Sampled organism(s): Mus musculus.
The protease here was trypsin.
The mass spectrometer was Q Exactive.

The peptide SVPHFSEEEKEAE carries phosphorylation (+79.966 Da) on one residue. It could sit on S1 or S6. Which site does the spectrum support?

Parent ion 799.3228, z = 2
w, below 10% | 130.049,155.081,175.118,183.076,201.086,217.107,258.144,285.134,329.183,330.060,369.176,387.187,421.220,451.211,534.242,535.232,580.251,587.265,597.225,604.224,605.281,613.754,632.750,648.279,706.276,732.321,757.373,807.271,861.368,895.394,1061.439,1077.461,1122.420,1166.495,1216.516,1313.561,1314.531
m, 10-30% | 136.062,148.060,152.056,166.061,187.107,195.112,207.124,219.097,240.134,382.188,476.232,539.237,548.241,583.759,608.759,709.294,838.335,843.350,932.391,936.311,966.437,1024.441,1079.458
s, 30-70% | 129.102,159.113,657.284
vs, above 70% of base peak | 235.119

The site turns out to be S6: SVPHFS[Phospho]EEEKEAE. A fit to b2+ at 187.107, b4+ at 421.220 and y11++ at 706.276 is obtained with S6 and not with S1.

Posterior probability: 0.99
Ion assignments: 130.049 y1-H2O+, 148.060 y1+, 159.113 a2+, 187.107 b2+, 201.086 y2-H2O+, 219.097 y2+, 329.183 internal KEA, 369.176 internal EEK-H2O, 382.188 internal PHF, 387.187 internal EEK, 421.220 b4+, 476.232 y4+, 587.265 y5-H2O+, 605.281 y5+, 608.759 y10-H3PO4++, 657.284 y11-H3PO4++, 706.276 y11++, 807.271 internal PHFS[Phospho]EE, 895.394 b8-H3PO4+, 932.391 y8-H3PO4+, 1024.441 b9-H3PO4+, 1079.458 y9-H3PO4+, 1122.420 b9+, 1216.516 y10-H3PO4+, 1313.561 y11-H3PO4+